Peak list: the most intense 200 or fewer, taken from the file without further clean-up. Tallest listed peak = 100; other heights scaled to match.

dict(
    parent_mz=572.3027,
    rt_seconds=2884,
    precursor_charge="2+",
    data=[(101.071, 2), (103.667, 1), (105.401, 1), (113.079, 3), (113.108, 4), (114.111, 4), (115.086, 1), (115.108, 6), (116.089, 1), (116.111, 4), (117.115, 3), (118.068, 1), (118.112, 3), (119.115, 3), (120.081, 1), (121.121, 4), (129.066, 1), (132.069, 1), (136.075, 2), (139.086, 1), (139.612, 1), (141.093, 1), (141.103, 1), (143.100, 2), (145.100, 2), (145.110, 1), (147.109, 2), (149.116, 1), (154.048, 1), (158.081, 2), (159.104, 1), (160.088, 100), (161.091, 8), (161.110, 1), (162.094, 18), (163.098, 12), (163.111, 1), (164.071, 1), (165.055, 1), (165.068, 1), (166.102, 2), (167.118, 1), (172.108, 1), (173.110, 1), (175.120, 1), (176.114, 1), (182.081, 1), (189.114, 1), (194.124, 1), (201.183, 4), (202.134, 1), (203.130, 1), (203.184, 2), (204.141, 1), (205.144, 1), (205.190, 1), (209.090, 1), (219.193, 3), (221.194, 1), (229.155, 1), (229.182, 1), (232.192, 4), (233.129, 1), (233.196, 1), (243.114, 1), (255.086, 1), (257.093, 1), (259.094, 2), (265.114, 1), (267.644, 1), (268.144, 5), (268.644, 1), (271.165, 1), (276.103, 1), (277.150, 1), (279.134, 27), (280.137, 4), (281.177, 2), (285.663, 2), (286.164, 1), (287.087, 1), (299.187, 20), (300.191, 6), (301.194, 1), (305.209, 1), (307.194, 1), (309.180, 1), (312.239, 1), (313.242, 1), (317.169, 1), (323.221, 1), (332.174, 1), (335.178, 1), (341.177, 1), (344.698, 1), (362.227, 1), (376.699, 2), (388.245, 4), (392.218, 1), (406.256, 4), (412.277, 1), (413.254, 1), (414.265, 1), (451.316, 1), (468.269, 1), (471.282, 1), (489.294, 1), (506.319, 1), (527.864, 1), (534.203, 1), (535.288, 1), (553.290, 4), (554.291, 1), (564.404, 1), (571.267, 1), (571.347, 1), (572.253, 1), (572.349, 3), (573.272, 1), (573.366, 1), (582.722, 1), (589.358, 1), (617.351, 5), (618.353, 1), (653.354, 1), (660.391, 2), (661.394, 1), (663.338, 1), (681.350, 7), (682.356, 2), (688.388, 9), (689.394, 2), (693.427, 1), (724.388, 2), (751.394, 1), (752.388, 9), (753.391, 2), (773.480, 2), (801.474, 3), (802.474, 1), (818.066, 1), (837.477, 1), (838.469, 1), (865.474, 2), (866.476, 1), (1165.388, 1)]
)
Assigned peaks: y1 at 182.08 | y2 at 279.13 | y3 at 392.22 | b1 at 406.26 | b2 at 553.29 | b3 at 681.35 | b4 at 752.39 | b5 at 865.47 | y1-H2O at 164.07 | b2-CH4SO at 489.29 | b2-H2O at 535.29 | b3-CH4SO at 617.35 | b3-H2O at 663.34 | b4-CH4SO at 688.39 | b5-CH4SO at 801.47 | a3 at 653.35 | a4 at 724.39 | a5 at 837.48 | imm(Q) at 101.07 | imm(Y) at 136.08 | cleaved tag at 305.21 | reporter at 113.11 | reporter at 114.11 | reporter at 115.11 | reporter at 116.11 | reporter at 117.12 | reporter at 118.11 | reporter at 119.12 | reporter at 121.12 | y2+i at 280.14 | b2+i at 554.29 | b3-CH4SO+i at 618.35 | b3+i at 682.36 | b4-CH4SO+i at 689.39 | b4+i at 753.39 | b5-CH4SO+i at 802.47 | b5+i at 866.48
Peptide: [iTRAQ8plex]-TM[Oxidation]QALPY
Probability correct: 0.98
Error: -3.5 ppm; Matched intensity: 33%; Observed mass: 1142.591 Da; Termini: one end was not made by the enzyme

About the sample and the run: Source species: Homo sapiens. The protease here was trypsin. The peptides were measured on Q Exactive.